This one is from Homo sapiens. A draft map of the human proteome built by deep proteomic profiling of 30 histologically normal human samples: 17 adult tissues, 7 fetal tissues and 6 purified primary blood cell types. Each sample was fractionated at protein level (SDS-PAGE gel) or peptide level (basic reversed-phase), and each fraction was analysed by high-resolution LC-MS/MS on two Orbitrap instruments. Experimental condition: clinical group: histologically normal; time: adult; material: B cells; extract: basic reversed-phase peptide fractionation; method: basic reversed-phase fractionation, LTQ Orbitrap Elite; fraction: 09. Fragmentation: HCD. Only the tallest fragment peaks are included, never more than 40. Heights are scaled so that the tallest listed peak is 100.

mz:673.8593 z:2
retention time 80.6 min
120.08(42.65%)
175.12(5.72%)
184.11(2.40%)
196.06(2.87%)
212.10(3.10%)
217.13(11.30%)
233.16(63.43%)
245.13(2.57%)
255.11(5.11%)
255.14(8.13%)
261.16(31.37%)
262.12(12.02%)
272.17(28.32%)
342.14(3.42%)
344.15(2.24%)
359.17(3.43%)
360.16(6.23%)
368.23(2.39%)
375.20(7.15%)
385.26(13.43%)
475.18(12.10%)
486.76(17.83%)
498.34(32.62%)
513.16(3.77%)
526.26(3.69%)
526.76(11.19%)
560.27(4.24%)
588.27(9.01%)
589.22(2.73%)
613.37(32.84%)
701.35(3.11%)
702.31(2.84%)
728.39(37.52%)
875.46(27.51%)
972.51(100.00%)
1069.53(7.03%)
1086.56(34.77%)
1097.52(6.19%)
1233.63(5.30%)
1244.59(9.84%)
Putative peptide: LFNPFDDIIPR
Conf.: very strong
Runners-up: none in contention
PTMs: none
Elemental formula: C64H95N15O17
Protein match: Spliceosome-associated protein CWC27 homolog (CWC27, Q6UX04)
Order taken from the database: none
Ions assigned:
ion	m/z
y8+	972.51
a2+	233.16
imm(F)	120.08
y6+	728.39
y9+	1086.56
y5+	613.37
y4+	498.34
b2+	261.16
y2+	272.17
y7+	875.46
y8++	486.76
y3+	385.26
PFDD internal	475.18
FN internal	262.12
PF-CO internal	217.13
PFDDI internal	588.27
y2-NH3+	255.14
b3+	375.20
y9-NH3+	1069.53
PFD internal	360.16
y1+	175.12
y10+	1233.63
FNP internal	359.17
PFDDII internal	701.35
NP internal	212.10
PF internal	245.13
NP-CO internal	184.11
y3-NH3+	368.23
DDI internal	344.15